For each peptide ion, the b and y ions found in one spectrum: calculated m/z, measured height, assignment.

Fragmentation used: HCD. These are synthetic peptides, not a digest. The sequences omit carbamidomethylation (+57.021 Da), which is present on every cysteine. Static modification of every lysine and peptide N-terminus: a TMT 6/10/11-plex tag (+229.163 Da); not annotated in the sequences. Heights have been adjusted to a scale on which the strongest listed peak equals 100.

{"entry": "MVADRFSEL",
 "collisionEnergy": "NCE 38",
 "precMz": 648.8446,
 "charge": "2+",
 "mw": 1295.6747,
 "mz_array": [132.102, 348.177, 361.211, 401.726, 460.279, 518.776, 531.316, 583.297, 646.343, 651.346, 837.410, 936.479],
 "intensity_array": [13, 10, 61, 75, 62, 15, 40, 54, 100, 94, 32, 62],
 "assignment": ["y1", "y3", "b1", "b5 2+", "b2", "b7 2+", "b3", "b8 2+", "b4", "y5", "y7", "y8"]}

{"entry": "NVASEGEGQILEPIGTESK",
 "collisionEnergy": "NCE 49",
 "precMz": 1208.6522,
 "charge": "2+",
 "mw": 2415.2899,
 "mz_array": [344.213, 376.276, 443.282, 463.308, 514.319, 592.350, 601.351, 693.398, 730.393, 750.419, 787.415, 863.504, 916.457, 960.556, 973.479, 1101.537],
 "intensity_array": [100, 11, 42, 12, 32, 3, 15, 2, 11, 6, 8, 1, 8, 3, 8, 6],
 "assignment": ["b1", "y1", "b2", "y2", "b3", "y3", "b4", "y4", "b5", "y5", "b6", "y6", "b7", "y7", "b8", "b9"]}

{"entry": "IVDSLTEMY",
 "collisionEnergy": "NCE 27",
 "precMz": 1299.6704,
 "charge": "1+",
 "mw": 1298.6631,
 "mz_array": [343.254, 442.323, 557.350, 644.382, 757.466, 858.513, 957.423, 987.556, 1118.596],
 "intensity_array": [17, 19, 59, 25, 49, 42, 2, 100, 92],
 "assignment": ["b1", "b2", "b3", "b4", "b5", "b6", "y8", "b7", "b8"]}

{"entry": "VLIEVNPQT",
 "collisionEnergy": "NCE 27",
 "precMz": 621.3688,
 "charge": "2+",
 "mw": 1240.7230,
 "mz_array": [248.124, 329.239, 345.177, 442.323, 459.220, 555.407, 684.449, 783.518, 897.561],
 "intensity_array": [2, 1, 31, 4, 3, 7, 22, 31, 100],
 "assignment": ["y2", "b1", "y3", "b2", "y4", "b3", "b4", "b5", "b6"]}

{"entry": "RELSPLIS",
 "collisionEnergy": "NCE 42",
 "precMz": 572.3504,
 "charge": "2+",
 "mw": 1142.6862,
 "mz_array": [106.050, 219.134, 332.218, 358.219, 386.271, 406.745, 429.271, 463.287, 515.314, 519.829, 628.398, 629.387, 715.430, 812.483, 925.567],
 "intensity_array": [6, 18, 3, 51, 14, 100, 3, 91, 10, 9, 9, 4, 24, 13, 42],
 "assignment": ["y1", "y2", "y3", "b4 2+", "b1", "b5 2+", "y4", "b6 2+", "b2", "b7 2+", "b3", "y6", "b4", "b5", "b6"]}

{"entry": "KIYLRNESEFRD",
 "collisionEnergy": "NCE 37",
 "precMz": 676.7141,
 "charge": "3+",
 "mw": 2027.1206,
 "mz_array": [134.045, 290.146, 294.218, 350.760, 432.291, 437.214, 488.833, 566.257, 566.884, 583.283, 587.428, 623.905, 653.289, 664.815, 688.427, 700.512, 721.357, 731.943, 782.332, 796.464, 869.998, 896.374],
 "intensity_array": [6, 8, 28, 21, 31, 100, 13, 4, 11, 3, 21, 8, 26, 5, 19, 4, 6, 9, 6, 60, 28, 16],
 "assignment": ["y1", "y2", "b1 2+", "b2 2+", "b3 2+", "y3", "b4 2+", "y4", "b5 2+", "y9 2+", "b1", "b6 2+", "y5", "y10 2+", "b7 2+", "b2", "y11 2+", "b8 2+", "y6", "b9 2+", "b10 2+", "y7"]}

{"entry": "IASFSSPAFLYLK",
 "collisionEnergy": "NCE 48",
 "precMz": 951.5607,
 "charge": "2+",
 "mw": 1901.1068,
 "mz_array": [343.254, 376.276, 414.291, 489.360, 501.323, 648.392, 652.423, 735.424, 765.507, 822.456, 912.576, 919.509, 990.546, 1080.666, 1137.614],
 "intensity_array": [100, 53, 69, 23, 60, 22, 12, 23, 4, 20, 2, 2, 10, 1, 3],
 "assignment": ["b1", "y1", "b2", "y2", "b3", "b4", "y3", "b5", "y4", "b6", "y5", "b7", "b8", "y7", "b9"]}

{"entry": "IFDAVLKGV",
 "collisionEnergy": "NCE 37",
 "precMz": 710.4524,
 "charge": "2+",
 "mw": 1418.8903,
 "mz_array": [343.254, 490.323, 532.366, 605.350, 623.402, 645.450, 651.913, 676.387, 744.518, 775.455, 815.555, 888.539, 930.582, 1077.651],
 "intensity_array": [73, 19, 47, 100, 52, 44, 18, 40, 17, 49, 63, 31, 19, 52],
 "assignment": ["b1", "b2", "y3", "b3", "b7 2+", "y4", "b8 2+", "b4", "y5", "b5", "y6", "b6", "y7", "y8"]}